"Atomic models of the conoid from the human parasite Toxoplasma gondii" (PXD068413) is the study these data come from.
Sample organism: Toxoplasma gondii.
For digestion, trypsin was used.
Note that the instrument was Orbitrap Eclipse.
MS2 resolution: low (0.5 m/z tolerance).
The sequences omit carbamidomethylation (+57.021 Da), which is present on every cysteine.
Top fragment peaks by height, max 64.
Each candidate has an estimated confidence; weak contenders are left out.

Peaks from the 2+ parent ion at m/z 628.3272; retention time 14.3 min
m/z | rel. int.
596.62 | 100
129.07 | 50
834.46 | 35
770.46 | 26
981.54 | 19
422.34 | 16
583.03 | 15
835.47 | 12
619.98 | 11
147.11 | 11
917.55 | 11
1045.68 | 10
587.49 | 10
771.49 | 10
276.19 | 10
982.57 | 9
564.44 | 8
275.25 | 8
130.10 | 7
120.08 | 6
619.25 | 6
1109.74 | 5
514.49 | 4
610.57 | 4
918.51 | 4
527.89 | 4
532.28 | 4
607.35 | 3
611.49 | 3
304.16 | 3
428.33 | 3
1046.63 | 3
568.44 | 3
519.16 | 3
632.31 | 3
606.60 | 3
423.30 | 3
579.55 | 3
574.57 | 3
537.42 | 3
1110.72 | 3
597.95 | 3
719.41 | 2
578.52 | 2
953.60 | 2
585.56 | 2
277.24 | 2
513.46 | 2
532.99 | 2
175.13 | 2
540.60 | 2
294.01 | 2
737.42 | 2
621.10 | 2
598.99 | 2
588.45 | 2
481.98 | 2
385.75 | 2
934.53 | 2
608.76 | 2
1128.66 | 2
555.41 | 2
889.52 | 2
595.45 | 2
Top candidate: M[+15.9949]RQSLSDFKK
Confidence in the match: 0.99
Mods: oxidation on M1; Elemental formula: C53H90N16O17S; Calculated mass: 1254.6391 Da; Backbone bonds with an ion: 6 of 9; From protein: Uncharacterized protein (TGME49_244470, S8GFE9); Taxon: Toxoplasma gondii; Neutral mass: 1254.640 Da
Peaks accounted for:
* 147.11 = y1
* 275.25 = y2
* 422.34 = y3
* 537.42 = y4
* 304.16 = b2
* 632.31 = b5
* 719.41 = b6
* 834.46 = b7
* 981.54 = b8
* 1109.74 = b9
* 129.07 = y1-H2O
* 607.35 = y5-NH3
* 934.53 = y8-H2O
* 276.19 = a2
* 953.60 = a8
* 423.30 = y3 M+1
* 835.47 = b7 M+1
* 982.57 = b8 M+1
* 1110.72 = b9 M+1